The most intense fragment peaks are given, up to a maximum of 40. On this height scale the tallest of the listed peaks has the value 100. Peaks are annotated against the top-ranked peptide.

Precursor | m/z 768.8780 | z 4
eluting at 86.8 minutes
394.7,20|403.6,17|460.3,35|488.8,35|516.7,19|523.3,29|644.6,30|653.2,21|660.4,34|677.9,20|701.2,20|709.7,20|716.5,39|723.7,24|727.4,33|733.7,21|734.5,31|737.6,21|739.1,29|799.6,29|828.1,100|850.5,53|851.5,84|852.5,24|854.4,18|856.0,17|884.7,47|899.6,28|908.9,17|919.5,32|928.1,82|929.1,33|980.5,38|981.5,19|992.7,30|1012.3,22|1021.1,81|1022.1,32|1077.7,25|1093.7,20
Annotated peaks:
677.9 y12++
799.6 y14++ +NE
828.1 y15++ +G
884.7 y16++ +L
928.1 y17++ +S
1021.1 y18++ +W
1077.7 y19++ +I
523.3 b4
403.6 b7++ +PSV
919.5 b8 +I
460.3 b8++
516.7 b9++ +I
Candidate: DRNHPSVIIWSLGNESGH[+57.0215]GANHDALYR
Estimated probability: 0.10
Could also be: DRNHPSVIIWSLGNESGHGANH[+57.0215]DALYR, probability 0.10; DRNHPSVIIWSLGNESGHGANHD[+57.0215]ALYR, probability 0.10
The peaks do not settle the modification site.
Measured neutral mass: 3071.483 Da

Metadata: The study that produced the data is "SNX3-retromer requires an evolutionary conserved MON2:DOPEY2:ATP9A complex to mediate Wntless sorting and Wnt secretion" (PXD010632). Taxon: Homo sapiens. Sample conditions: strain: RPE-1; material: cell lysate; extract: GFP nanotrap immunoprecipitation; silac channels: GFP (light), GFP-SNX3 (medium), GFP-SNX12 (heavy). enzyme=trypsin. Fragment spectra were generated by CID and measured on LTQ Orbitrap Velos. Fragment m/z values are accurate only to about 0.5.